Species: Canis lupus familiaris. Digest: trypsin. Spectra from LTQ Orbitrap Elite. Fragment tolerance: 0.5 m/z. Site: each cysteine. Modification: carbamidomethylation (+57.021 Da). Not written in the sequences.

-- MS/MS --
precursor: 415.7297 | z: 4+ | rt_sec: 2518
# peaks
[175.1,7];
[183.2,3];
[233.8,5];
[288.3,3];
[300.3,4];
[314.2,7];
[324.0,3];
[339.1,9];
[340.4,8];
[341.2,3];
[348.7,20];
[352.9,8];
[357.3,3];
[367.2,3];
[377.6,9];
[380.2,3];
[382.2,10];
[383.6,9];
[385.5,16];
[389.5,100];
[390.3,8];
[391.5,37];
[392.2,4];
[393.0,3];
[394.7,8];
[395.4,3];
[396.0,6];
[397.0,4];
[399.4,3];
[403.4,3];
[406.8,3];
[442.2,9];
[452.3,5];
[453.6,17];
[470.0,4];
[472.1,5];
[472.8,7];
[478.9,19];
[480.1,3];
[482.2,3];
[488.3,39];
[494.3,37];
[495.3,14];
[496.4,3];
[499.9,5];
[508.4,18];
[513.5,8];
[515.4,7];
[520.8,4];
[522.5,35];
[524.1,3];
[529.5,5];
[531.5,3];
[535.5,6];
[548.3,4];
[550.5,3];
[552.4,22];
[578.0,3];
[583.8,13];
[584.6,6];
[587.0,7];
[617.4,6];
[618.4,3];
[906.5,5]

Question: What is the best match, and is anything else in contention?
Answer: VTRHPISDHEVTLR (0.99)

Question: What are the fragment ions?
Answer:
389.5,y3 or y10³⁺
488.3,y4
391.5,b10³⁺
494.3,b4
522.5,b9²⁺
348.7,b9³⁺
478.9,y8²⁺
453.6,b8²⁺
495.3,b4 iso1
583.8,y10²⁺
377.6,y6²⁺
339.1,b3-H2O
513.5,b9-H2O²⁺
175.1,y1
617.4,y5
535.5,y9²⁺
906.5,b8
288.3,y2
357.3,b3

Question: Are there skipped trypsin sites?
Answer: The count is 1, after R3.

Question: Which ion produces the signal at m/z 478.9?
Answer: The peak at m/z 478.9 belongs to y8²⁺, i.e. the last 8 residues (SDHEVTLR), charge 2+.

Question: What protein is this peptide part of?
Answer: Immunoglobulin C1-set domain-containing protein (A0A8I3NRG2), residues 215 to 228 (other genes whose proteins hold it: 2).

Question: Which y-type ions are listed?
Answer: y1, y2, y4, y5, y6, y8, y9 and y10.